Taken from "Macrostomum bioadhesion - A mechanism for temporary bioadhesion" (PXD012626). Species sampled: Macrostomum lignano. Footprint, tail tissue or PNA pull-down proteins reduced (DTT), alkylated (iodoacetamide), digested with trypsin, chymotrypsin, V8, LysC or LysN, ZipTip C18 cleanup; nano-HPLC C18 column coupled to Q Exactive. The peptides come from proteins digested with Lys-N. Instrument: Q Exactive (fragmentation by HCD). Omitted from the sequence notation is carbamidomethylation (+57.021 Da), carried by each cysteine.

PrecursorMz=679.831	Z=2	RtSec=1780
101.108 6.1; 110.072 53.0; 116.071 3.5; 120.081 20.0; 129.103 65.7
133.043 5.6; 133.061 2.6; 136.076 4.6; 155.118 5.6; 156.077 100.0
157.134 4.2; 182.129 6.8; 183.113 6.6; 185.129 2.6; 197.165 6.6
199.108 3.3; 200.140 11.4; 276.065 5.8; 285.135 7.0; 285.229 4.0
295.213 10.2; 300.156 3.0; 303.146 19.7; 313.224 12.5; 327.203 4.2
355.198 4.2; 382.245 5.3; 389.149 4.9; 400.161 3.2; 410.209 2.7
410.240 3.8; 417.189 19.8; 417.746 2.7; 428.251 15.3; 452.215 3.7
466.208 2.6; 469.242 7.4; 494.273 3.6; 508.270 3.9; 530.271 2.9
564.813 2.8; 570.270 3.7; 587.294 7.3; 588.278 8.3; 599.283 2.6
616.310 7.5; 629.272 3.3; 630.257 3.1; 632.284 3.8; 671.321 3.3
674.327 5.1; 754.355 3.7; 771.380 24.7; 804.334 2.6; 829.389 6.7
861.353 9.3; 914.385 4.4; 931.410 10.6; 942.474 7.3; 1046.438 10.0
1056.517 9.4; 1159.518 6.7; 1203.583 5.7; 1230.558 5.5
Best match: KAIDCPSGINFH
ID confidence: very high, 99%
Modifications: only the fixed ones | Matched intensity: 76% | Cleavages seen: 11 of 11 | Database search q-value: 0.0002 | Order not fixed by the main ion series: none
Matched peaks: 156.077 = y1+, 110.072 = imm H, 771.380 = y7+, 120.081 = imm F, 417.189 = y3+, 303.146 = y2+, 428.251 = b4+, 313.224 = b3+, 200.140 = b2+, 931.410 = y8+, 295.213 = b3-H2O+, 1046.438 = y9+, 1056.517 = b10+, 588.278 = b5+, 616.310 = internal-PSGINF, 469.242 = internal-PSGIN, 942.474 = b9+, 587.294 = y5+, 285.135 = y2-H2O+, 182.129 = b2-H2O+, 1159.518 = y10+, 829.389 = b8+, 183.113 = b2-NH3+, 101.108 = a1+, 276.065 = internal-DC, 1203.583 = b11+, 133.043 = imm C(cam), 1230.558 = y11+, 674.327 = y6+, 389.149 = internal-IDC, 914.385 = y8-NH3+, 157.134 = internal-AI-CO, 355.198 = internal-PSGI, 285.229 = a3+, 410.240 = b4-H2O+, 754.355 = b7-H2O+, 570.270 = b5-H2O+, 671.321 = precursor-NH3++, 400.161 = y3-NH3+, 300.156 = internal-AID, 530.271 = y4+, 466.208 = y8++, 185.129 = internal-AI